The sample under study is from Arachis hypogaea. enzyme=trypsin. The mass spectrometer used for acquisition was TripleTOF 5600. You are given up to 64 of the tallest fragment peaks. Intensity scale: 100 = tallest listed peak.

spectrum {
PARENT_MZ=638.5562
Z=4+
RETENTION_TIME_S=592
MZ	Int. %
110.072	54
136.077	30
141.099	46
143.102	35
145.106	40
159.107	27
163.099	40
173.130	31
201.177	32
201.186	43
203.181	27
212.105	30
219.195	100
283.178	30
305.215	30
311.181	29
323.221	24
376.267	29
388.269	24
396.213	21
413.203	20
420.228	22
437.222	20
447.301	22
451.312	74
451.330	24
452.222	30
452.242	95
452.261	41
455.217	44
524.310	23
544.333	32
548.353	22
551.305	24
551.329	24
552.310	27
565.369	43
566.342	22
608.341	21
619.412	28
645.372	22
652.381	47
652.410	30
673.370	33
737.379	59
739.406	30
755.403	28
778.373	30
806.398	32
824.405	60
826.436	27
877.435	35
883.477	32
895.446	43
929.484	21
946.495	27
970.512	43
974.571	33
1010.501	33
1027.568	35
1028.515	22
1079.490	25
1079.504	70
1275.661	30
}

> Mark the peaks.
451.31 -> y1 +K[iTRAQ8plex], 565.37 -> y2 +N, 652.38 -> y3 +S, 883.48 -> y6 +GSS, 970.51 -> y7 +S, 452.24 -> b1 +[iTRAQ8plex]-M[Oxidation], 608.34 -> b3 +VG, 737.38 -> b4 +E, 824.41 -> b5 +S, 895.45 -> b6 +A, 1010.50 -> y8-NH3, 806.40 -> b5-H2O, 877.44 -> b6-H2O, 1079.50 -> b8-H2O

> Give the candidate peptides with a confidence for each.
[iTRAQ8plex]-M[Oxidation]VGESADSVGATVGSGSSSNK[iTRAQ8plex] (high)

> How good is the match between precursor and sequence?
Compared with the calculated m/z (638.5746), the error amounts to -28.8 ppm.

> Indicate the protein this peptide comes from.
UVR domain-containing protein (Ahy_B03g063911, A0A444ZYU1), residues 88 to 108; it is shared, with other genes numbering 2.

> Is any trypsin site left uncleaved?
It has none.